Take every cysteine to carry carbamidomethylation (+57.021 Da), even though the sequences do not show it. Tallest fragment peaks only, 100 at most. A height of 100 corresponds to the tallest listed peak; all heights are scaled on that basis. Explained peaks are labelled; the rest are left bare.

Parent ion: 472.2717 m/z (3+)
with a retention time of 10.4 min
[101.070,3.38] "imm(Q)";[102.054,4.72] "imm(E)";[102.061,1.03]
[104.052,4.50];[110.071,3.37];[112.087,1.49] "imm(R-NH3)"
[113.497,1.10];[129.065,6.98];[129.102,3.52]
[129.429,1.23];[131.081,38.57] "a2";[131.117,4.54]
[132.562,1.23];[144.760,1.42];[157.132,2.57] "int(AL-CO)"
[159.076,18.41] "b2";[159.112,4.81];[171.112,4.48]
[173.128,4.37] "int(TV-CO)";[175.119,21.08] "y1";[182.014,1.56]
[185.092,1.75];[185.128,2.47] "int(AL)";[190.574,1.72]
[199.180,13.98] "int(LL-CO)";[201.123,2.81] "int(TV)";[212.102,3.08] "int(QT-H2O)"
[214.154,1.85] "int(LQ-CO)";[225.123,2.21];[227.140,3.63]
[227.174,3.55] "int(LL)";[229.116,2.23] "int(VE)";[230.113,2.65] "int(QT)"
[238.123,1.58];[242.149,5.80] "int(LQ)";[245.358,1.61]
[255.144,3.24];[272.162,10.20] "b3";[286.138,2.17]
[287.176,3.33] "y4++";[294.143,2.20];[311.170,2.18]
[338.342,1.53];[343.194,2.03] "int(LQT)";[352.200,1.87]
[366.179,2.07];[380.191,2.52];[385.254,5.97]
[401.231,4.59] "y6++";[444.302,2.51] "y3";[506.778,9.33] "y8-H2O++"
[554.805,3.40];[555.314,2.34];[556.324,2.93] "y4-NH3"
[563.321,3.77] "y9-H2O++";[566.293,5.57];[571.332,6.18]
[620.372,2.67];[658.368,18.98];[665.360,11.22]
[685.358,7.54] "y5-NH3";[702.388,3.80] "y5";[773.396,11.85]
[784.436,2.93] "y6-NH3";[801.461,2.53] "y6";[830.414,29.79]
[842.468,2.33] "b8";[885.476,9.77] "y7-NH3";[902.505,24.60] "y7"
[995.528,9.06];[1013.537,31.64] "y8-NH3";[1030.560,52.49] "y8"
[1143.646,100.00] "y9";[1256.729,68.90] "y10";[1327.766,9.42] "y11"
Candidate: SALLQTVEELRR, very strong, 99%
Share of listed intensity explained: 73%; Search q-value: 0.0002; Precursor neutral mass: 1413.793 Da

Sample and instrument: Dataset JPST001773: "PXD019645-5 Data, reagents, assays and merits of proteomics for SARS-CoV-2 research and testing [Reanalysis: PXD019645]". The proteins were cleaved with trypsin. Instrument = Orbitrap Fusion Lumos.